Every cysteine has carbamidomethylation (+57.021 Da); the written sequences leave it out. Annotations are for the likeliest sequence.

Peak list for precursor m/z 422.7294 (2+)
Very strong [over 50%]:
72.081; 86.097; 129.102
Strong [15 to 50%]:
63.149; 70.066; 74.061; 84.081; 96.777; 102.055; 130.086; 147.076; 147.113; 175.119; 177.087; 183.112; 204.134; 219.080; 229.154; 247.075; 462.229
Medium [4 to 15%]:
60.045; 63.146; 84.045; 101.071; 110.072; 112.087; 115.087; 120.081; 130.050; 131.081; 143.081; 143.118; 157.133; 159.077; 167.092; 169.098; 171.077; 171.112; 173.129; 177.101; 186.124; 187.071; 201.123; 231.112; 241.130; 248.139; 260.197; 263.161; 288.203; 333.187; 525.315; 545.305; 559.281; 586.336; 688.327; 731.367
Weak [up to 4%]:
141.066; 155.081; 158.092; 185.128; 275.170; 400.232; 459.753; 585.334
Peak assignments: 147.11 y1, 545.31 y6, 731.37 y8, 171.11 b2, 129.10 y1-H2O, 130.09 y1-NH3, 201.12 y2-NH3, 143.12 a2, 84.05 imm E-H2O, 84.08 imm K-NH3, 86.10 imm L/I, 102.06 imm E
Possible peptides:
* LGEAAANAK: possible

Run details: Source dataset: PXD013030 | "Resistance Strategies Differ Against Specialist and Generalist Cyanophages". Digestion enzyme: trypsin. Tandem mass spectra were obtained on Q Exactive by means of HCD fragmentation.